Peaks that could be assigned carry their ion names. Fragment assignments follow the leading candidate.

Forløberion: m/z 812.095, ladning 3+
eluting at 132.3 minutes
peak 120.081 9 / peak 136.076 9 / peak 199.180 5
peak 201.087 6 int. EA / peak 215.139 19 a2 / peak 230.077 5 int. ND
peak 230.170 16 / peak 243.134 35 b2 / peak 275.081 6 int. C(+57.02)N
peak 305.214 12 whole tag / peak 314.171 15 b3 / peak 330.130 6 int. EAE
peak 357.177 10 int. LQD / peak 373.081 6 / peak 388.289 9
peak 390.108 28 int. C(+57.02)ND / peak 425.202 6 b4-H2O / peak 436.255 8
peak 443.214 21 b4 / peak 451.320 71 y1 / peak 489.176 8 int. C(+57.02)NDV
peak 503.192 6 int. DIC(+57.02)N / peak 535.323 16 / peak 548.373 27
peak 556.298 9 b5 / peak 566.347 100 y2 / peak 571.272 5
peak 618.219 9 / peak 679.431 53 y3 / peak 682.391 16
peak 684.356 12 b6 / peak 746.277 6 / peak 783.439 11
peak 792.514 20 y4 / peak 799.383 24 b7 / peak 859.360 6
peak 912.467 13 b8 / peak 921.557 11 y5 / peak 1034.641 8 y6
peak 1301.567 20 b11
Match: IEAELQDIC(+57.02)NDVLELLDK(+304.21)
Confidence in the match: 99%
Other candidates: -
Modifications: carbamidomethylation on C9 and a TMTpro tag on K18 | Molecular formula: C99[13C]7H177N23[15N]2O37S | Intensity explained: 77% | Cleavages seen: 14 of 17 | From protein: 14-3-3 protein beta/alpha (Ywhab, Q9CQV8) | Residues: 88-105 | Precursor neutral mass: 2433.263 Da | Residues the ladder does not order: I1-E2, C9-D11

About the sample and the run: Species of origin: Mus musculus. Recorded for this sample: material: chondrocytes; extract: total protein (unenriched); fraction: 07. Proteins were proteolysed with trypsin. The measurements were made on Orbitrap Fusion Lumos.